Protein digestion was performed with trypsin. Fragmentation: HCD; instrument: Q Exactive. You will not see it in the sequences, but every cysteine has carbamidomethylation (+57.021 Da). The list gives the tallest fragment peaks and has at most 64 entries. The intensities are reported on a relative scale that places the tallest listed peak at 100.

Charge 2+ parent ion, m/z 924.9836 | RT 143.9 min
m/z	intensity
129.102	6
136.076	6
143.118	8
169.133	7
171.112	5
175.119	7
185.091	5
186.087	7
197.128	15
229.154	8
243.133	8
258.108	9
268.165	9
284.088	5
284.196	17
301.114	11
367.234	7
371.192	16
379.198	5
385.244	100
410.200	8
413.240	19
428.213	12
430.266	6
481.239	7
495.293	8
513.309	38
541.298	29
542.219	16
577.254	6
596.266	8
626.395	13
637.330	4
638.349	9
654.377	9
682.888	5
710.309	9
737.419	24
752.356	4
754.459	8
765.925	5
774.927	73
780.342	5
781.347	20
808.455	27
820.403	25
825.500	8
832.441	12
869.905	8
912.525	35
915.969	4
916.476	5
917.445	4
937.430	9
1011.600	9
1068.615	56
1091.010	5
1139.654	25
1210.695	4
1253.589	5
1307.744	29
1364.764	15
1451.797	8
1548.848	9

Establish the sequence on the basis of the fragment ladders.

The precursor m/z of 924.9836 at charge 2+ translates to a neutral mass of 1847.953 Da.

y ladder as read from the C-terminus, with water plus a proton (19.018) as the base:
y2 229.154: +210.136 = perhaps L/I + P (order unknown)
y 513.309: +284.155 = perhaps Q + R (order unknown)
y 626.395: +113.086 = L/I
y 754.459: +128.064 = Q
y 825.500: +71.041 = A
y 912.525: +87.025 = S
y 1011.600: +99.075 = V
y 1068.615: +57.015 = G
y 1139.654: +71.039 = A
y 1210.695: +71.041 = A
y 1307.744: +97.049 = P
y 1364.764: +57.020 = G
y 1451.797: +87.033 = S
y 1548.848: +97.051 = P
Subtracting the last y ion from MH+: 300.11 = perhaps H + Y, or N + W (order unknown)

b series read N-terminus first; origin at a proton (1.007):
b2 186.087: +185.080 = perhaps A + N, or G + Q (order unknown)
b3 301.114: +115.027 = D
b 542.219: +241.105 = a gap (residues unknown)
b 710.309: +168.090 = perhaps A + P (order unknown)
b 781.347: +71.038 = A
b 937.430: +156.083 = perhaps R, or G + V (order unknown)

So far the sequence reads (185.080 Da)DPSGPAAGVSAQL(284.155 Da)(210.136 Da), with masses in place of the unread parts. Each L may be isoleucine.

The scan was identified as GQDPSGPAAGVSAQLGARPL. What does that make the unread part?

- GQ: calculated 185.080, observed 185.080
- GAR: calculated 284.160, observed 284.155
- PL: calculated 210.137, observed 210.136
Peptide mass: 1847.949 Da (calculated).

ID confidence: firm
Annotation: 143.118 = internal LG-CO, 171.112 = internal LG, 185.091 = internal PS, 186.087 = b2, 229.154 = y2, 284.088 = b3-NH3, 301.114 = b3, 410.200 = internal PSGPA, 481.239 = internal PSGPAA, 513.309 = y5, 542.219 = b6, 626.395 = y6, 654.377 = y14++, 682.888 = y15++, 710.309 = b8, 754.459 = y7, 765.925 = y17-H2O++, 774.927 = y17++, 781.347 = b9, 825.500 = y8, 832.441 = y18++, 912.525 = y9, 915.969 = parent-H2O++, 916.476 = parent-NH3++, 937.430 = b11, 1011.600 = y10, 1068.615 = y11, 1139.654 = y12, 1210.695 = y13, 1307.744 = y14, 1364.764 = y15, 1451.797 = y16, 1548.848 = y17